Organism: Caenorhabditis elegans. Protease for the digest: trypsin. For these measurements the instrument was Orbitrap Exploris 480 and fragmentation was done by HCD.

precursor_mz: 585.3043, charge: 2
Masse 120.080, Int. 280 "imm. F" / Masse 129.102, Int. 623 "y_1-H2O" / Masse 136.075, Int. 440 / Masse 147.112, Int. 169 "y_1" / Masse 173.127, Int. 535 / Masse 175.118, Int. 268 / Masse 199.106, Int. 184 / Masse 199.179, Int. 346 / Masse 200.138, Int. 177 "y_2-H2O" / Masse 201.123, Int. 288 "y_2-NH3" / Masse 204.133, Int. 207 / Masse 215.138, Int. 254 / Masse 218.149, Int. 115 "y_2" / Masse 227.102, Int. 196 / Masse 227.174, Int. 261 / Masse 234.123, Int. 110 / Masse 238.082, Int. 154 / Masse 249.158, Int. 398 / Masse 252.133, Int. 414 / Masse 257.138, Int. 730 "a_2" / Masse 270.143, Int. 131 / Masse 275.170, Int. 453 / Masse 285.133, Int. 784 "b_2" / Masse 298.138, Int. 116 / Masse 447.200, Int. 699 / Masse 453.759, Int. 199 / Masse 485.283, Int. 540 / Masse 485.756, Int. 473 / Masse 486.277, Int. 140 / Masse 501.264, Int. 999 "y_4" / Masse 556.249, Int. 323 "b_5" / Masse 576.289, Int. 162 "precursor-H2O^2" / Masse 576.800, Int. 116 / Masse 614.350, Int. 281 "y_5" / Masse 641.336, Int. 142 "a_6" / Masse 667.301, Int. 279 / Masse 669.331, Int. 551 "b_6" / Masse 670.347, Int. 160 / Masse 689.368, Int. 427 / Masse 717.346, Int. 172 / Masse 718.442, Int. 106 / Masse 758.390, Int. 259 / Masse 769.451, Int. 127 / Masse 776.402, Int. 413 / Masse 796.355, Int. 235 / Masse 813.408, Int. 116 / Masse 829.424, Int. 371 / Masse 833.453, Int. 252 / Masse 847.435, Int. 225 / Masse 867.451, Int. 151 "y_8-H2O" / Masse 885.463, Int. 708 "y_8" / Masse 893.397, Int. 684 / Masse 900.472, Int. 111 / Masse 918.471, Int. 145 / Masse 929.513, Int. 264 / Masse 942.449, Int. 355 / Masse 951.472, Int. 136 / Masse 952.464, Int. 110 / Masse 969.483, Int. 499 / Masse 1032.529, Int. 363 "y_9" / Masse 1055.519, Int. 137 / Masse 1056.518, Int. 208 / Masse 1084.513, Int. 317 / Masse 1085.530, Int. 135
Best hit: HFGVDIPE[+57.0215]AK, 40%; something else, 60%